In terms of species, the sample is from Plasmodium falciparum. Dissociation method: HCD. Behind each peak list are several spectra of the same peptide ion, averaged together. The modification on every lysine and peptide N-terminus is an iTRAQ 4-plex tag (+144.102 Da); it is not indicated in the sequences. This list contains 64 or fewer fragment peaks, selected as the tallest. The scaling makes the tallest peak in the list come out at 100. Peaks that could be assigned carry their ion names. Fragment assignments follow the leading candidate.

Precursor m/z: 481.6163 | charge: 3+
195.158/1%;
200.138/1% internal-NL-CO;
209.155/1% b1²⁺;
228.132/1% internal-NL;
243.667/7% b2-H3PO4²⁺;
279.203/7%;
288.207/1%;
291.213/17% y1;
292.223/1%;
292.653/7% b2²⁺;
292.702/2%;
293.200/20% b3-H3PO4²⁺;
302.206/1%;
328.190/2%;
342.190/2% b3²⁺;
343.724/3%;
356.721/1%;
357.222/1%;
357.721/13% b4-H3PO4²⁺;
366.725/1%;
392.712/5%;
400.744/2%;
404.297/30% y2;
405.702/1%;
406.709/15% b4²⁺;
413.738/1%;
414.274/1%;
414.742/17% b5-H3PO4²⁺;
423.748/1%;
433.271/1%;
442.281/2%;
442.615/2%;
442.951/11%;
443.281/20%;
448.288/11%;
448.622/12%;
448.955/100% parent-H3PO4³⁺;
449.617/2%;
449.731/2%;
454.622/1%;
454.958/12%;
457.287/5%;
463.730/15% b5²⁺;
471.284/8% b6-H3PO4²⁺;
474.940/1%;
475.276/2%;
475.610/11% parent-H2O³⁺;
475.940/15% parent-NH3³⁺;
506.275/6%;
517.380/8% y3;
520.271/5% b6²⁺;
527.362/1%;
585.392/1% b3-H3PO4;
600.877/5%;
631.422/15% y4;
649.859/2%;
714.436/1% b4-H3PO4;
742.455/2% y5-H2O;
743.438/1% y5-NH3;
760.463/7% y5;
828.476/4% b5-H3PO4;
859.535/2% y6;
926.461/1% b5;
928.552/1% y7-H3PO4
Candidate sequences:
* KS(ph)VENLIK [80%]
* KS(ph)VENIIK [15%]